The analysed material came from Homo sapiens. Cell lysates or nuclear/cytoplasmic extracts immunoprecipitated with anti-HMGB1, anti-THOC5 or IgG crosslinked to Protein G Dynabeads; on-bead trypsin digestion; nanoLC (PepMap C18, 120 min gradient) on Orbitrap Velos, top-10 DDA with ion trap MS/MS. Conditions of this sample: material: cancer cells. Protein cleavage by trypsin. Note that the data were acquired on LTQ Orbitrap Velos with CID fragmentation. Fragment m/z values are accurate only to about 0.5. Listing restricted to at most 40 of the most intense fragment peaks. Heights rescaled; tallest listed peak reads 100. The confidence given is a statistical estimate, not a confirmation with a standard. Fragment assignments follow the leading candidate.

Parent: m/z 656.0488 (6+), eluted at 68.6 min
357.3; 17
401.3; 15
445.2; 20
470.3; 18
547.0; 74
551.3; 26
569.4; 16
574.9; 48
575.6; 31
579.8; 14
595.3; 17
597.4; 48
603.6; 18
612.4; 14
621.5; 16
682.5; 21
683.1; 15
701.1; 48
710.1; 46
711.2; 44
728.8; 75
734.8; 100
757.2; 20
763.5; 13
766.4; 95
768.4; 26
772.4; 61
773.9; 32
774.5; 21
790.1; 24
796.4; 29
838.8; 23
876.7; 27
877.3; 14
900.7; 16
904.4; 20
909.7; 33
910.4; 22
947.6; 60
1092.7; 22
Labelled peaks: 357.3: y3 | 470.3: y4 | 569.4: y5 | 768.4: y7 | 1092.7: y10 | 547.0: y10^2 | 603.6: y11^2 | 773.9: y15^2 | 734.8: b20^3 | 772.4: b21^3 | 909.7: b26^3 | 947.6: b27^3 | 551.3: y5-H2O | 710.1: b12^2 or y14^2 | 838.8: y25^3 or b23^3 | 876.7: b25^3 or y26^3
Top candidate: HLQLAVRNDEELNKLLGGVTIAQGGVLPNIQAVLLPK
Reliability: probable
Other possibilities: none
PTMs: none
Chemical formula: C176H300N50O51
Error: +1.9 ppm
Bonds covered: 9 of 36
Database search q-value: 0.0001
Source protein: Histone H2A type 2-B (H2AC21, Q8IUE6)
Species: Homo sapiens
Measured neutral mass: 3930.249 Da